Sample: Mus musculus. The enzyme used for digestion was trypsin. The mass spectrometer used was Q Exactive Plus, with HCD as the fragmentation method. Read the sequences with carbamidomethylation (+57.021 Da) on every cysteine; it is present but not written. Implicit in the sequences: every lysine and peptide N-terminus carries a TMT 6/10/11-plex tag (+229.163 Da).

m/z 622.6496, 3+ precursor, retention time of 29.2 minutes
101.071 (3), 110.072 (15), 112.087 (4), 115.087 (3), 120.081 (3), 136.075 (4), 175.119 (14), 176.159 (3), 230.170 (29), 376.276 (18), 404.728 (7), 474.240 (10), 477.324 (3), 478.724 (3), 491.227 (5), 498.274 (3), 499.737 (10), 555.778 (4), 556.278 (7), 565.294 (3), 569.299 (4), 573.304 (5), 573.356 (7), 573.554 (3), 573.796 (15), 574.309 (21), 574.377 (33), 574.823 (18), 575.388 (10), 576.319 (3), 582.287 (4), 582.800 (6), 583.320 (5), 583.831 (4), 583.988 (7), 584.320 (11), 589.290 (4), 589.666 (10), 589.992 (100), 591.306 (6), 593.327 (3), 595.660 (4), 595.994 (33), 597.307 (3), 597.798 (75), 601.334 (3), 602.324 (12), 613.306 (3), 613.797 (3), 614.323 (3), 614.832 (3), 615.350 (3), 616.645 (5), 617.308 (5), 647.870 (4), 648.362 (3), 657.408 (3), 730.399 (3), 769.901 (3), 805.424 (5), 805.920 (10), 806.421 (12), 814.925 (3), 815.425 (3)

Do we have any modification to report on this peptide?
Yes. Modification list: phosphorylation on T8.

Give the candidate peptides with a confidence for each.
EDACHRLT(+79.97)PTK
Reliability: secure
Runners-up: n/a

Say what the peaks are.
  589.992 precursor-H3PO4+++
  597.798 b(8)-H3PO4++
  574.377 y(3)+
  230.170 cleaved tag
  376.276 y(1)+
  110.072 Imm-H
  499.737 b(6)++
  474.240 b(2)+
  556.278 b(7)++
  616.645 precursor-H2O+++
  491.227 b(6)-NH3++
  112.087 Imm-R-NH3
  647.870 y(9)-H3PO4++
  657.408 y(4)-H3PO4+
  477.324 y(2)+

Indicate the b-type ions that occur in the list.
b2, b6 and b7.

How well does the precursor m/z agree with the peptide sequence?
Calculation gives m/z 622.6497, hence an error of -0.1 ppm.

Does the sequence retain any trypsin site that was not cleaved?
Yes; the enzyme missed 1, after R6.

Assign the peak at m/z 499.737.
The peak at m/z 499.737 is b(6)++: the first 6 residues (EDACHR), charge 2+.